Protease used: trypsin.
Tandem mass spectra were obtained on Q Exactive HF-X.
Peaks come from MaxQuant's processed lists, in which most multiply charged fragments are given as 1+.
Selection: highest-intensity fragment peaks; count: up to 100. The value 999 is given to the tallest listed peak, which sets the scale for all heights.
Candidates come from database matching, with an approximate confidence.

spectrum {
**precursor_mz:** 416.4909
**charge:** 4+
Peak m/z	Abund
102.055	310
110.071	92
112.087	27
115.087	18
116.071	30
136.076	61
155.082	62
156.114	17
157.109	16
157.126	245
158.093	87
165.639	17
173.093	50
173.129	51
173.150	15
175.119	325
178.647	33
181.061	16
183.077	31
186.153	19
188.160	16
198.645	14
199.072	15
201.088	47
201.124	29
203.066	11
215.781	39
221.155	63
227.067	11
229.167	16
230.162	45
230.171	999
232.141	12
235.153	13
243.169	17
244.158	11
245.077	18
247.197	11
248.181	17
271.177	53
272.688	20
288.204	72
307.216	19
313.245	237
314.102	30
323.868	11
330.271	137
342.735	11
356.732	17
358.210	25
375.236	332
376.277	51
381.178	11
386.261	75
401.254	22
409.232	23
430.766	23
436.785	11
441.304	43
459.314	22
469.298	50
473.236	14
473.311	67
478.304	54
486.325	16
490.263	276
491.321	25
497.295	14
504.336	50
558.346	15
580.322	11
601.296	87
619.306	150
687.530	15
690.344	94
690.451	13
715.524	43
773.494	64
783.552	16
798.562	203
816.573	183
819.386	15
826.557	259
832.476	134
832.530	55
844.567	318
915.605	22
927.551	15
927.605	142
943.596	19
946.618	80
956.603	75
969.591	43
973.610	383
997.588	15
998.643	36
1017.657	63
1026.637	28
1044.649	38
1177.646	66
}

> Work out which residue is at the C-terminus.
Residue: arginine (R).

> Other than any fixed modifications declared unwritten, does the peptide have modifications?
Yep: a TMT 6/10/11-plex tag on K2 and a TMT 6/10/11-plex tag on K3.

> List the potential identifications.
{"EK[TMT6plex]K[TMT6plex]EAEDSLR": "99%"}

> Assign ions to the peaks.
intact tag at 230.17, b4 at 973.61, y3 at 375.24, y1 at 175.12, b3 at 844.57, a1 at 102.06, y4 at 490.26, b3-H2O at 826.56, a3 at 816.57, y5 at 619.31, y6 at 690.34, y5-H2O at 601.30, y1-NH3 at 158.09, y2 at 288.20, b4-H2O^2 at 478.30, y2-NH3 at 271.18, int(SL-CO) at 173.13, b2-H2O at 469.30, int(EA-CO) at 173.09, int(EA) at 201.09, int(K[TMT6plex]K[TMT6plex]) at 715.52, b5 at 1044.65, int(EA-H2O) at 183.08, int(SL) at 201.12, b5-H2O at 1026.64, R-NH3 immonium at 112.09, y3-NH3 at 358.21, int(K[TMT6plex]K[TMT6plex]EA) at 915.61, a2 at 459.31, int(ED) at 245.08, y1-H2O at 157.11, int(K[TMT6plex]K[TMT6plex]-CO) at 687.53, y7 at 819.39, int(K[TMT6plex]EA) at 558.35, y4-NH3 at 473.24, b2-H2O^2 at 235.15, b2^2 at 244.16, int(DS) at 203.07, int(ED-H2O) at 227.07

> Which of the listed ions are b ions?
b2, b3, b4 and b5.